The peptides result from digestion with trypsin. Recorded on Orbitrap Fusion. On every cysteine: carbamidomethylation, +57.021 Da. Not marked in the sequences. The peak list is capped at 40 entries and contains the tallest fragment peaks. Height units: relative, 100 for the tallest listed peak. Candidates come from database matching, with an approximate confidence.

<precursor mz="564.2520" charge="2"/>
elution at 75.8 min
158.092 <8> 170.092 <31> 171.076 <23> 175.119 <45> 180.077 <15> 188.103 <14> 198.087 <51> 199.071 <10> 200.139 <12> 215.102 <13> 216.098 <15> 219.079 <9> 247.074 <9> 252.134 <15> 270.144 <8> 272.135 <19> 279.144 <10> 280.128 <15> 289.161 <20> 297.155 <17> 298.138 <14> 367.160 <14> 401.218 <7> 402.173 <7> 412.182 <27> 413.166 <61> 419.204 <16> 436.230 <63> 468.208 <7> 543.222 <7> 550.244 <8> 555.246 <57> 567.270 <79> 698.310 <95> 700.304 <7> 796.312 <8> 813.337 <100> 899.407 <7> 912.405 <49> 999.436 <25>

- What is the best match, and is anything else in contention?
  QSVDMMFNR
ID confidence: firm, 99%

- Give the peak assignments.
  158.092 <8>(y1-NH3) 170.092 <31>(none) 171.076 <23>(none) 175.119 <45>(y1) 180.077 <15>(none) 188.103 <14>(a2) 198.087 <51>(b2-H2O) 199.071 <10>(b2-NH3) 200.139 <12>(none) 215.102 <13>(internal-VD) 216.098 <15>(b2) 219.079 <9>(internal-DM-CO) 247.074 <9>(internal-DM) 252.134 <15>(none) 270.144 <8>(none) 272.135 <19>(y2-NH3) 279.144 <10>(none) 280.128 <15>(none) 289.161 <20>(y2) 297.155 <17>(b3-H2O) 298.138 <14>(b3-NH3) 367.160 <14>(none) 401.218 <7>(none) 402.173 <7>(none) 412.182 <27>(b4-H2O) 413.166 <61>(b4-NH3) 419.204 <16>(y3-NH3) 436.230 <63>(y3) 468.208 <7>(none) 543.222 <7>(b5-H2O) 550.244 <8>(y4-NH3) 555.246 <57>(precursor-H2O^2) 567.270 <79>(y4) 698.310 <95>(y5) 700.304 <7>(none) 796.312 <8>(y6-NH3) 813.337 <100>(y6) 899.407 <7>(none) 912.405 <49>(y7) 999.436 <25>(y8)

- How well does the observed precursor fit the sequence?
  The calculated m/z is 564.2523, so the error is -0.4 ppm.

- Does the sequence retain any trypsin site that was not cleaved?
  Zero.

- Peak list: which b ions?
  b2.

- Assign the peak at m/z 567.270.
  m/z 567.270 is labelled y4, which refers to the last 4 residues (MFNR), charge 1+.